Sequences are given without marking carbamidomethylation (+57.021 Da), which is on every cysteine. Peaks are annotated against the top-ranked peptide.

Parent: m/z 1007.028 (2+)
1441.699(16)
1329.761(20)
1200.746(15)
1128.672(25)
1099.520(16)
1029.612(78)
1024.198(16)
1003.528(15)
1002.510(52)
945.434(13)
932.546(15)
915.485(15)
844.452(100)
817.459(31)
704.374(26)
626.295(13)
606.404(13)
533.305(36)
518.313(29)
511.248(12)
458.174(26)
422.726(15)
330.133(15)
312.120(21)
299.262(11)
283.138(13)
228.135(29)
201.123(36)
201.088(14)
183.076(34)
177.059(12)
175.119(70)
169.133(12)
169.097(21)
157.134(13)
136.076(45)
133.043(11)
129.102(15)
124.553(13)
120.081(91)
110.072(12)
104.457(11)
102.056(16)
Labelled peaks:
ion	m/z
y1	175.119
y4	518.313
y6	704.374
y7	817.459
y9	1029.612
y10	1128.672
b2	228.135
internal-NPA	283.138
imm. E	102.056
imm. C(cam)	133.043
Best match: INPACEEAVVILADLMVR
Reliability: 90%
Mods: only the fixed ones; Calculated monoisotopic mass: 2012.0435 Da; Intensity explained: 29%; Cleavages seen: 7 of 17; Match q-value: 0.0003; Order not shown by the fragments: I1-N2, P3-A8, V10-I11, A13-D14, L15-V17

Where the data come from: Sample source (organism): Trypanosoma brucei. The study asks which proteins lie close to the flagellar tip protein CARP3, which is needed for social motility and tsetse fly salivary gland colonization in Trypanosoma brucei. Proteins were cut into peptides with trypsin. The mass spectrometer used for acquisition was Q Exactive. These are deconvoluted peaks, so an ion of higher charge, the precursor included, can appear at its 1+ m/z.